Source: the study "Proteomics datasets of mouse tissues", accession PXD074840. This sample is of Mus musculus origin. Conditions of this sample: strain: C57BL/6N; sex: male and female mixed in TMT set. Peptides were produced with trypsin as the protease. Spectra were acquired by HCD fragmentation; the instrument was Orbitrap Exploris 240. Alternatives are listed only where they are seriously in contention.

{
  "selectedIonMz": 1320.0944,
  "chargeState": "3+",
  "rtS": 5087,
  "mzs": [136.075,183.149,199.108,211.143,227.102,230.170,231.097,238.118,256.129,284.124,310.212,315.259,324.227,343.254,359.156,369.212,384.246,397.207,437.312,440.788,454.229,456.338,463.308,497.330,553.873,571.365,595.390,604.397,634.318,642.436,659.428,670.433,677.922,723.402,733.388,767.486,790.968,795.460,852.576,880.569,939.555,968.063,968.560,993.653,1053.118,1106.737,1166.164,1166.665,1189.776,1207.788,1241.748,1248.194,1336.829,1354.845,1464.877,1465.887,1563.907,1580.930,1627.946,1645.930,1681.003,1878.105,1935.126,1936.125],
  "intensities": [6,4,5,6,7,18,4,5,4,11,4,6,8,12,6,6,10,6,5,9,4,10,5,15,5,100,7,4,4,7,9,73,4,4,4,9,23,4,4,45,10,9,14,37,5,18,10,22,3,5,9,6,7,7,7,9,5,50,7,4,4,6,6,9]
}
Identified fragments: y2 +SK[+229.1629] (463.31), y4 +PV (659.43), y10 (1241.75), y11 +L (1354.85), y11^2+ (677.92), y13 +PE (1580.93), y13^2+ (790.97), y16 +PTV (1878.11), y16^2+ (939.56), y17 +G (1935.13), y17^2+ (968.06), y19^2+ +GL (1053.12), y21^2+ +PE (1166.16), b1 +[+229.1629]-L (343.25), b2 +L (456.34), b3 +D (571.37), b4 +V (670.43), b5 +P (767.49), b6 +I (880.57), b7 +L (993.65), b8 +L (1106.74), b9 +T (1207.79), b10 +E (1336.83), b11 +Q (1464.88), b12 +Y (1627.95), y13-17 (1563.91), b9-18 (1189.78), a1 (315.26), a4 (642.44), a6 (852.58), internal PI-28 (183.15), internal PT (199.11), internal PI (211.14), internal PE (227.10), internal TE (231.10), internal GPT-18 (238.12), internal GPT (256.13), internal PEG (284.12), internal VPI (310.21), internal PIL (324.23), internal TEQ (359.16), internal LGPT (369.21), internal PEGL (397.21), internal PILL (437.31), internal PEGLG (454.23), imm(Y) (136.08), cleaved tag (230.17), y17^2+ isotope (968.56), y21^2+ isotope (1166.67), b11 isotope (1465.89), y17 isotope (1936.13)
Matches:
* [+229.1629]-LLDVPILLTEQYPEGLGPTVPELGAQGIRPVSK[+229.1629] 99%
Modifications: a TMT 6/10/11-plex tag on the N-terminus and a TMT 6/10/11-plex tag on K33
Molecular formula: C176[13C]8H303N41[15N]2O52
Error: +0.4 ppm
Share of listed intensity explained: 89%
Bond coverage: 20 of 32
Species: Mus musculus